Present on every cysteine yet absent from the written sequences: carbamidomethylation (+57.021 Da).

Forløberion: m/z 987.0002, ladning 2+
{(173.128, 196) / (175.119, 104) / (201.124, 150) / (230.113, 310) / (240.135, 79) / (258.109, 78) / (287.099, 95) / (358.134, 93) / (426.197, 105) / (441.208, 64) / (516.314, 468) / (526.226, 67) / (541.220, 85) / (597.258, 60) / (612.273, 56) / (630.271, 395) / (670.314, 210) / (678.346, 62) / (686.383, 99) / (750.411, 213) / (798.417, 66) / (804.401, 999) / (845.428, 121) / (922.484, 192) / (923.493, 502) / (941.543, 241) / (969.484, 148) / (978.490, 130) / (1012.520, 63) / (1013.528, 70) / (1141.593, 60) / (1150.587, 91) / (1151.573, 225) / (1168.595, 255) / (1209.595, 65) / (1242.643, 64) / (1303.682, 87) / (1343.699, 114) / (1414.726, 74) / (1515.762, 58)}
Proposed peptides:
1) TVEQTATTTNKKPGQGTPN (99%)
Elemental formula: C81H137N25O32
Precursor mass error: -0.2 ppm
Explained intensity: 24%
Backbone bonds with an ion: 9 of 18
From protein: U2 small nuclear ribonucleoprotein B'' (SNRPB2, P08579)
Location: 112-130
Organism: Homo sapiens
Observed mass: 1971.986 Da
Order not shown by the fragments: T1-V2, E3-Q4, T9-K11, P13-T17, P18-N19
Ion assignments: 230.113 is y2 +PN, 670.314 is y7, 798.417 is y8 +K, 1141.593 is y11 +TNK, 1242.643 is y12 +T, 1343.699 is y13 +T, 1414.726 is y14 +A, 1515.762 is y15 +T, 201.124 is b2 +TV, 1303.682 is b12, 173.128 is a2, 978.490 is parent-NH3^2+, 441.208 is internal PGQGT

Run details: The sample is from Homo sapiens. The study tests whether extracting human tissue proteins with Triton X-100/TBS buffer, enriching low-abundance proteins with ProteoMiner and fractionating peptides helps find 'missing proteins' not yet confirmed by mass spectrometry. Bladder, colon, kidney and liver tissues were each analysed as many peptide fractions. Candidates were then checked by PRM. Precursors were fragmented using HCD.